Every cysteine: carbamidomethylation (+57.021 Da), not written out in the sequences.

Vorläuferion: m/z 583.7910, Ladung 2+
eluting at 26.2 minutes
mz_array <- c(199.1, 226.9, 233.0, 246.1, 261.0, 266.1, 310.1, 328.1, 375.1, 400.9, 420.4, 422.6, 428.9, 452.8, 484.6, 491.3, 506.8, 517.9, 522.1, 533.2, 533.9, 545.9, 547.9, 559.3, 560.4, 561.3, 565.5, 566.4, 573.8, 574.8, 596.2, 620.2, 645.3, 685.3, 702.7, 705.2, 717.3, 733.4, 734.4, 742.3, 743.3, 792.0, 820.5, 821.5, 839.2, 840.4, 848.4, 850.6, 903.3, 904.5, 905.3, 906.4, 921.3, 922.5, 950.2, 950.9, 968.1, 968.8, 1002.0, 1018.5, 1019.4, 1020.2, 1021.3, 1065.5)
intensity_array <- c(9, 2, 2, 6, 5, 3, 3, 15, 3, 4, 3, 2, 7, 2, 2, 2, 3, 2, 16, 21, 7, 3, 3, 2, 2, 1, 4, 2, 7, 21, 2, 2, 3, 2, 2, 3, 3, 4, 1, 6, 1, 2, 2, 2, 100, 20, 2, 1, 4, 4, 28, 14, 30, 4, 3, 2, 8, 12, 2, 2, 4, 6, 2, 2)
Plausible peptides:
  TPEPGYFEVK - 99%
PTMs: none; Elemental formula: C55H79N11O17; Calculated monoisotopic mass: 1165.5655 Da; Species: Akkermansia muciniphila
Annotation:
246.1: y2
375.1: y3
522.1: y4
685.3: y5
742.3: y6
839.2: y7
533.2: y9^2+
199.1: b2
328.1: b3
645.3: b6
921.3: b8
1020.2: b9
310.1: b3-18
903.3: b8-18
574.8: parent-18^2+
743.3: y6 isotope
840.4: y7 isotope
1021.3: b9 isotope

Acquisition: Sample organism: Akkermansia muciniphila ATCC BAA-835. Cell pellets lysed in SDS/DTT buffer by sonication; 40 µg protein run on a Bis-Tris gel, each lane cut into 3 slices, in-gel trypsin digestion; nLC-MS/MS on LTQ-Orbitrap XL, MaxQuant label-free quantification. Conditions of this sample: strain: Muc T (ATCC BAA-835); material: cells; genotype: wild type; medium: basal medium with 0.5% purified mucin; time: 15 h. Proteolysis was carried out with trypsin. MS/MS fragmentation: CID. Fragments were measured at unit resolution, so match them within 0.5 m/z.